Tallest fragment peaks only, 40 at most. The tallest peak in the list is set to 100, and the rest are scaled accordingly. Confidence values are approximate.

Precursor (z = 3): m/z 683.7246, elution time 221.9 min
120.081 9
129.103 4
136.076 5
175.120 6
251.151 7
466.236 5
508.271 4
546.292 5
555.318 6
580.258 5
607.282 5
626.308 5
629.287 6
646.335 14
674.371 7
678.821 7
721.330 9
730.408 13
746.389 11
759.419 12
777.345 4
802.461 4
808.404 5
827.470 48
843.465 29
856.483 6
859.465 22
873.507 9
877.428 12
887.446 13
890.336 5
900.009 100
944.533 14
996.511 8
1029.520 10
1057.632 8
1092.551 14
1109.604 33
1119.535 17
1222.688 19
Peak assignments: y1 +R = 175.120; y4 +EEL = 546.292; y6 +AL = 730.408; y7 +P = 827.470; y14++ = 843.465; y15++ +L = 900.009; b2 +LH = 251.151; b9 = 1109.604; b9++ = 555.318; b10 +L = 1222.688; immonium Y = 136.076
Leading candidate: LHLYRPLSELPALEELR
Certainty: 90%
PTMs: none | Calculated mass: 2048.1419 Da | Mass error: +4.9 ppm | Explained intensity: 51% | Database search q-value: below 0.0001

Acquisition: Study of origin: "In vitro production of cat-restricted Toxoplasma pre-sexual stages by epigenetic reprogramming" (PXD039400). The study's record names Homo sapiens and Toxoplasma gondii RH. Protease for the digest: trypsin. Spectra from Q Exactive HF.